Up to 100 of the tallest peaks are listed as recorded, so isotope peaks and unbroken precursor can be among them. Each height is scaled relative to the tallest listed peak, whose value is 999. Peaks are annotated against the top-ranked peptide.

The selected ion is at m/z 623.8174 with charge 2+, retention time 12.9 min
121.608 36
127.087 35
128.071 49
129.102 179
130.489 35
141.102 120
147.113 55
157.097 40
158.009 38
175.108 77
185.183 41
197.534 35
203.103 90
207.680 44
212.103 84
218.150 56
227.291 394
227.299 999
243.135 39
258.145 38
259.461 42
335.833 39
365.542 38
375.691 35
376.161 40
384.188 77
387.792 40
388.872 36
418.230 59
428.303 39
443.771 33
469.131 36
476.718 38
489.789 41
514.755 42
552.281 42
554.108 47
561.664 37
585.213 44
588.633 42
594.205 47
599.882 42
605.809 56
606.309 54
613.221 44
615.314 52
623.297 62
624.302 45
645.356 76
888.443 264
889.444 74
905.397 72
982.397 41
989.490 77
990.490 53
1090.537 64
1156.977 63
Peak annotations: a2 = 129.102, y1 = 147.113, b2 = 157.097, y2 = 218.150, b3 = 258.145, y4 = 418.230, y6 = 645.356, y8 = 888.443, y8 iso1 = 889.444, y9 = 989.490, y9 iso1 = 990.490, y10 = 1090.537
Possible peptides:
- GVTTDQVQAEAK | very high
Modified residues: none | Elemental formula: C51H87N15O21 | Monoisotopic mass: 1245.6201 Da | Mass error: +0.1 ppm | Bond coverage: 7 of 11 | Observed mass: 1245.620 Da | Residues whose order the peaks leave open: G1-V2, D5-Q6, V7-Q8, A9-E10

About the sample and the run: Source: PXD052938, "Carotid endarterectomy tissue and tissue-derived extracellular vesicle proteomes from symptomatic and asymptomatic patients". The specimen is from Homo sapiens. Tissue was pulverised and extracted in RIPA buffer. EVs were isolated by collagenase digestion, size exclusion chromatography and density gradient ultracentrifugation. Digestion used the PreOmics iST kit (Lys-C/trypsin). Label-free LC-MS/MS was run on an Orbitrap Exploris 480. Peptides were produced with trypsin as the protease. Instrument: Orbitrap Exploris 480 (fragmentation by HCD).